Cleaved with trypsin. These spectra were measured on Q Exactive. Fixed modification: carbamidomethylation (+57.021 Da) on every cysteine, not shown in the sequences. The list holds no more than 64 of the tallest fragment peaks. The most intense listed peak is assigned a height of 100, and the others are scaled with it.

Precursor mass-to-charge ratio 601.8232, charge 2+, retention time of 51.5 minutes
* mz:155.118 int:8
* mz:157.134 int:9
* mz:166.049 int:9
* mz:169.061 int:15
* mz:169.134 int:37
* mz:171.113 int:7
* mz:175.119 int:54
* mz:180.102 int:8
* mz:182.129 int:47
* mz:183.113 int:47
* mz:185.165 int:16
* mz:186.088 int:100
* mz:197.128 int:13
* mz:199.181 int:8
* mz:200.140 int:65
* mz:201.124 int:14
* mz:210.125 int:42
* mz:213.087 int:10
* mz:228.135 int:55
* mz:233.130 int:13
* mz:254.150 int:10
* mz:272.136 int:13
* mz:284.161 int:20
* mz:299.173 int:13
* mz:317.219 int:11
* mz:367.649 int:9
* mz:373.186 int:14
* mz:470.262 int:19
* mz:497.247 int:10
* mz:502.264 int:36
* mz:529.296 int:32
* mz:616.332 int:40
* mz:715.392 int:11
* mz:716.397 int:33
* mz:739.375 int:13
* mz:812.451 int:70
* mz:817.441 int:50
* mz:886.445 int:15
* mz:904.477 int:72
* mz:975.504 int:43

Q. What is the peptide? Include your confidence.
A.
#1 ANLSTLTPTER (confidence 99%)

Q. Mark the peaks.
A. 169.061 = b2-NH3, 175.119 = y1, 186.088 = b2, 299.173 = b3, 502.264 = y4, 716.397 = y6, 817.441 = y7, 904.477 = y8